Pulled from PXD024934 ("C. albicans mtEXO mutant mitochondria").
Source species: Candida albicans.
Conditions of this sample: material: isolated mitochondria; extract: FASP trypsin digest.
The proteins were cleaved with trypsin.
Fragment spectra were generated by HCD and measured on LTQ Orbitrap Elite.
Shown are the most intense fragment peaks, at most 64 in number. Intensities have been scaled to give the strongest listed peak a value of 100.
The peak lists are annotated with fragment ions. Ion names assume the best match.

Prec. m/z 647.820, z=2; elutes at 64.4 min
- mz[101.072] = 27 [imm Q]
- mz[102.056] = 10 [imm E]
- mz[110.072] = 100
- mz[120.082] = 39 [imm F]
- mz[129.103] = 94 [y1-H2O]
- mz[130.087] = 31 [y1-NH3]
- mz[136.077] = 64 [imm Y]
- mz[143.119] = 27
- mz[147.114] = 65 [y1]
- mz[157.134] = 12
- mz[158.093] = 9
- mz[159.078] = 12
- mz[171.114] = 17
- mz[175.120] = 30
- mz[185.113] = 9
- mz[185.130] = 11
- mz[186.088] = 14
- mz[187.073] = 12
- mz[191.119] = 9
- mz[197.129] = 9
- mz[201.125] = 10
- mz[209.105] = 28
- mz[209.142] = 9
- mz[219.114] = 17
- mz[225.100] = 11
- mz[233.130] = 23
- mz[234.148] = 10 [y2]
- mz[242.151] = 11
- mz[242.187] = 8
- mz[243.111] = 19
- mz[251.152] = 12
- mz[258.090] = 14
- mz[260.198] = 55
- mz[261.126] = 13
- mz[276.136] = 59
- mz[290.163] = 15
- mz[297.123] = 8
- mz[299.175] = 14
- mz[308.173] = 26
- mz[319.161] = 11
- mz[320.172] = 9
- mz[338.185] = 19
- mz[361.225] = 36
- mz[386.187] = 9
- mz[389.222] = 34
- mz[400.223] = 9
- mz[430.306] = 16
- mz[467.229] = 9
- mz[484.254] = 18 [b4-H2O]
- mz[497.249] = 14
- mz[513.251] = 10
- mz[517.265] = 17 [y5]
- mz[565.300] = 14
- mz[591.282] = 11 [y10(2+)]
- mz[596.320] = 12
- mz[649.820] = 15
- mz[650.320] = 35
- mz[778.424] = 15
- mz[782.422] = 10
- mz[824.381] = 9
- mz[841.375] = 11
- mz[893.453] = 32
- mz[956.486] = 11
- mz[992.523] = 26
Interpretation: IPYQEFPDASK
P(correct): 90%
Modifications: none
Molecular formula: C60H87N13O19
Cleavages seen: 4 of 10
Protein match: Uncharacterized protein (CAALFM_C600120WA, A0A1D8PP97)
Protein's organism: Candida albicans
Order not fixed by the main ion series: P2-F6, P7-A9